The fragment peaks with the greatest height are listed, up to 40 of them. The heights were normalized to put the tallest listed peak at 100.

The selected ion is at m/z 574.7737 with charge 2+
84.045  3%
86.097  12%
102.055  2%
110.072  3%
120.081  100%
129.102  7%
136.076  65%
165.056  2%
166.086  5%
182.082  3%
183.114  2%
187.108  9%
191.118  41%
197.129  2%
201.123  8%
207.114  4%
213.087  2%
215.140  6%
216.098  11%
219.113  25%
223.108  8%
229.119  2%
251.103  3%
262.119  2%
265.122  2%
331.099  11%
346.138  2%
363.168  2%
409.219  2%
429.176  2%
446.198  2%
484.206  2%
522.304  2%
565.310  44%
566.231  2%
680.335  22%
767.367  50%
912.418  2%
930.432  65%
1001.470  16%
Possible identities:
1. FAYSDSRVGF 99%
Chemical formula: C53H73N13O16 | Theoretical neutral mass: 1147.5298 Da | Share of listed intensity explained: 81% | Cleavages seen: 7 of 9 | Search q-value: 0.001 | Species: Homo sapiens | Neutral mass: 1147.533 Da | Stretches of unproven order: S6-V8
Labelled peaks: 120.081 = imm(F); 136.076 = imm(Y); 166.086 = y1; 191.118 = a2; 219.113 = b2; 223.108 = y2; 251.103 = int YS; 446.198 = int SDSR; 565.310 = y5; 566.231 = b5-18; 680.335 = y6; 767.367 = y7; 912.418 = y8-18; 930.432 = y8; 1001.470 = y9

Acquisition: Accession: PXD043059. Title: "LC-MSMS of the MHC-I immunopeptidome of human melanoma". Derived from Homo sapiens. These peptides were analyzed without prior protease digestion. Spectra were acquired on orbitrap.